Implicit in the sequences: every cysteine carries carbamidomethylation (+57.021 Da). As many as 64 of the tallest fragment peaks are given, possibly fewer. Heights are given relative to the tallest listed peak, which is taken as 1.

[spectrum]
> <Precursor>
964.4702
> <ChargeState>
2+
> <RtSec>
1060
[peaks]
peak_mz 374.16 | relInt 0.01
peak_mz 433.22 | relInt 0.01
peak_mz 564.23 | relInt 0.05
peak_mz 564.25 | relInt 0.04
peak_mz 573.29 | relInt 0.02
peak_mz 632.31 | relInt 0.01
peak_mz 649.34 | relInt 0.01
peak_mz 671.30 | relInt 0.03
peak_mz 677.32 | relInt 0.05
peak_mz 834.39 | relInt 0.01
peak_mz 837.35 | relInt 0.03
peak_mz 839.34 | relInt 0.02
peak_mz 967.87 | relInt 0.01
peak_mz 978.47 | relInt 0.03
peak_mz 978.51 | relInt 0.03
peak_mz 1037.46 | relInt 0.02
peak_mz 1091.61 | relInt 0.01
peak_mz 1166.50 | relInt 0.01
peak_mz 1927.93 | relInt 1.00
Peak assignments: b5+ 564.25, y5-NH3+ 632.31, y5+ 649.34, b6+ 677.32, b7+ 837.35, y8+ 978.51, b9+ 1037.46, y9+ 1091.61, b10+ 1166.50, precursor+ 1927.93
Candidates:
  [Gln->pyro-Glu]-QVSEHICLSELPFVMR (highly likely, 90%)
Modified residues: cyclisation to pyroglutamate on the N-terminus
Matched intensity: 86%
Cleavages seen: 7 of 15
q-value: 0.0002
Taxon: Mus musculus
Observed mass: 1926.926 Da
Order taken from the database: Q1-H5, P12-R16

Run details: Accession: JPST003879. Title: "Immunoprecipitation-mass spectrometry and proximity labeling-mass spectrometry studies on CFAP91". This sample is of Mus musculus origin. The study asks which proteins interact with or lie close to the radial spoke 3 protein CFAP91 in mouse testis and sperm. Testis lysates from wild-type mice and from Cfap91 knockout mice rescued with a CFAP91-BioID2-3xFLAG transgene were immunoprecipitated with anti-FLAG. Sperm from the same genotypes were biotin-labelled and streptavidin pull-downs were analysed by LC-MS/MS. Recorded for this sample: method: nanoLC-MS/MS, timsTOF Pro. Proteolysis was carried out with trypsin.